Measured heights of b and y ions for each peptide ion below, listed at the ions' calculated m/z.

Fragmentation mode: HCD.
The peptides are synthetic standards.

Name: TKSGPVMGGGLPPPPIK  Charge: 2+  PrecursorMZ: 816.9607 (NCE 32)
<peaks>
147.113	7 "y1",
230.150	22 "b2",
317.182	12 "b3",
357.250	13 "y3",
374.203	4 "b4",
454.302	44 "y4",
541.787	2 "b12++",
551.355	31 "y5",
570.325	5 "b6",
590.313	4 "b13++",
638.840	2 "b14++",
648.408	100 "y6",
701.365	8 "b7",
758.387	1 "b8",
761.492	3 "y7",
766.437	6 "y16++",
872.429	2 "b10",
875.535	7 "y9",
932.556	33 "y10",
985.514	24 "b11",
1063.597	20 "y11",
1082.566	6 "b12",
1162.665	4 "y12",
1179.619	3 "b13",
1259.718	8 "y13",
1316.740	7 "y14",
1403.771	15 "y15"
</peaks>

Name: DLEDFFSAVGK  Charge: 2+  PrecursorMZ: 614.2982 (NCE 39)
<peaks>
147.113	20 "y1",
204.134	100 "y2",
229.118	90 "b2",
303.203	62 "y3",
358.161	13 "b3",
374.240	39 "y4",
461.272	69 "y5",
473.188	7 "b4",
608.340	46 "y6",
755.409	29 "y7",
870.436	32 "y8",
999.478	26 "y9"
</peaks>

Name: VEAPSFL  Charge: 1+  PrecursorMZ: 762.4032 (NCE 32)
<peaks>
132.102	1 "y1",
229.118	27 "b2",
279.170	43 "y2",
300.155	16 "b3",
366.202	10 "y3",
397.208	1 "b4",
463.255	100 "y4",
484.240	3 "b5",
534.292	25 "y5",
631.309	4 "b6"
</peaks>

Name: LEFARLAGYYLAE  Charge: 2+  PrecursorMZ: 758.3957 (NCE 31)
<peaks>
148.060	46 "y1",
219.098	86 "y2",
243.134	17 "b2",
332.182	13 "y3",
390.202	3 "b3",
429.745	2 "b8++",
495.245	5 "y4",
511.277	19 "b9++",
528.280	3 "y9++",
592.809	14 "b10++",
617.341	10 "b5",
649.351	2 "b11++",
730.425	6 "b6",
801.462	19 "b7",
858.483	17 "b8",
1021.547	79 "b9",
1055.552	7 "y9",
1126.589	6 "y10",
1184.610	100 "b10",
1273.658	8 "y11",
1297.694	40 "b11",
1368.731	5 "b12"
</peaks>